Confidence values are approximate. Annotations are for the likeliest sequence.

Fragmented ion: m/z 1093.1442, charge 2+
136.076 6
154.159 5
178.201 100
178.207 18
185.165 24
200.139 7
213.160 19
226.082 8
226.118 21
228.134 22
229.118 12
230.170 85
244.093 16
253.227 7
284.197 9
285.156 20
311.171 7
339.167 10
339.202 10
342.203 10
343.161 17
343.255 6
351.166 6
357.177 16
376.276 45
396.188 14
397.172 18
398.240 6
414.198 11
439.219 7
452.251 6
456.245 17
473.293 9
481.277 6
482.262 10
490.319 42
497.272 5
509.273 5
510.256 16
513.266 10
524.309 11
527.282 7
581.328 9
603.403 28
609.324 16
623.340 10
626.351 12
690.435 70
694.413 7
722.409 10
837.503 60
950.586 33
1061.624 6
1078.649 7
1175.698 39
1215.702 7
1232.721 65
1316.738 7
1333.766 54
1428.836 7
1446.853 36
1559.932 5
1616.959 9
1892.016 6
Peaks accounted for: y1 = 376.276; y2 = 490.319; y3 = 603.403; y4 = 690.435; y5 = 837.503; y6 = 950.586; y7 = 1078.649; y8 = 1175.698; y9 = 1232.721; y10 = 1333.766; y11 = 1446.853; y12 = 1559.932; y13 = 1616.959; b2 = 213.160; b3 = 342.203; b4 = 456.245; b6 = 626.351; y2-NH3 = 473.293; y7-NH3 = 1061.624; y9-NH3 = 1215.702; y10-NH3 = 1316.738; y11-H2O = 1428.836; b4-NH3 = 439.219; b6-NH3 = 609.324; b7-NH3 = 722.409; a2 = 185.165; int(NL-CO) = 200.139; int(EN-H2O) = 226.082; int(PQ) = 226.118; int(NL) = 228.134; int(VE) = 229.118; int(EN) = 244.093; int(LGI) = 284.197; int(NLG) = 285.156; int(ENL-H2O) = 339.167; int(PQL) = 339.202; int(VEN) = 343.161; int(ENL) = 357.177; int(NLGI) = 398.240; int(ENLG) = 414.198; intact tag = 230.170
Interpretation: IVENLGILTGPQLFSLNK[TMT6plex] (confident, 99%)
Modifications: a TMT 6/10/11-plex tag on K18; Calculated monoisotopic mass: 2184.2721 Da; Matched intensity: 76%; Protein's organism: Mus musculus; Measured neutral mass: 2184.274 Da; Residues whose order the peaks leave open: I1-V2

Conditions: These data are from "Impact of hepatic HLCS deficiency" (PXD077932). Source species: Mus musculus. Sample conditions: run type: fraction series; material: liver; genotype: Hlcs floxed; time: 24 h fasted; tmt mix: eGFP-injected control and iCre-injected Hlcs liver knockout; fraction: 12. The peptides result from digestion with trypsin. The measurements used Orbitrap Fusion Lumos as the mass spectrometer and HCD for fragmentation.